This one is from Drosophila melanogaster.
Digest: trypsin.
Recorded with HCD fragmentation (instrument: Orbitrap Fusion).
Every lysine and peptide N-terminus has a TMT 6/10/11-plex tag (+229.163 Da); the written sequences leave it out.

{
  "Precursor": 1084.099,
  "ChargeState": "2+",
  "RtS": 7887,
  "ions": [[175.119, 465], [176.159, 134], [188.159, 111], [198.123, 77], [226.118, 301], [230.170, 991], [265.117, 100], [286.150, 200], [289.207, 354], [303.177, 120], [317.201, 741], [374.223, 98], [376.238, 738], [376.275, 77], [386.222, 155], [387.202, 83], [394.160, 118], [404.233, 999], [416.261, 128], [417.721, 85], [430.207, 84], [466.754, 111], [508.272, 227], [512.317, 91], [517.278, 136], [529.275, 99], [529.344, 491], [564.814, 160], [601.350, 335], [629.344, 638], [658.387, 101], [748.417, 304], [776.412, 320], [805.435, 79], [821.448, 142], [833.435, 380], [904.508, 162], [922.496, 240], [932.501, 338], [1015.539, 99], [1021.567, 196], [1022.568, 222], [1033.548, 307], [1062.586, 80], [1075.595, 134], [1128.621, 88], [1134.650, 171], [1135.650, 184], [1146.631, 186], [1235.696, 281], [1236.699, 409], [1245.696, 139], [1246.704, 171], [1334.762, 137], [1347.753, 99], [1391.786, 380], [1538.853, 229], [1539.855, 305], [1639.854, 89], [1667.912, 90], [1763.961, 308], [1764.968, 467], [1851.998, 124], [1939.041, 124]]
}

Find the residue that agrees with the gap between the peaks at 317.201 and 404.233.
Observed 87.032, residue mass 87.032, matched to serine (S).

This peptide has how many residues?
Residues: 17.

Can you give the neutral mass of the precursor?
2166.183 Da, from (m/z − 1.00728) × 2.

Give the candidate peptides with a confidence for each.
SSPQFGVTLVTYELLQR
Confidence: 0.99

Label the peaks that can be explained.
404.233,b(2)
230.170,whole tag
317.201,b(1)
376.238,a(2)
629.344,b(4)
529.344,y(4)
1764.968,y(15) 13C
175.119,y(1)
1236.699,y(10) 13C
1391.786,y(12)
833.435,b(6)
289.207,a(1)
932.501,b(7)
601.350,a(4)
776.412,b(5)
1763.961,y(15)
1033.548,b(8)
1539.855,y(13) 13C
748.417,a(5)
226.118,internal-PQ
1235.696,y(10)
922.496,y(7)
1538.853,y(13)
1022.568,y(8) 13C
286.150,y(2)-17
1021.567,y(8)
1146.631,b(9)
1135.650,y(9) 13C
1134.650,y(9)
1246.704,b(10) 13C
904.508,a(7)
386.222,b(2)-18
821.448,y(6)
1245.696,b(10)
1334.762,y(11)
1075.595,p-17^2+
416.261,y(3)
303.177,y(2)
394.160,internal-TYE
658.387,y(5)
265.117,internal-TY
1015.539,b(8)-18
529.275,internal-PQFGV
512.317,y(4)-17
1128.621,b(9)-18
430.207,internal-PQFG
805.435,a(6)
198.123,internal-PQ-28

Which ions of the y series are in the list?
y1, y2, y3, y4, y5, y6, y7, y8, y9, y10, y11, y12, y13 and y15.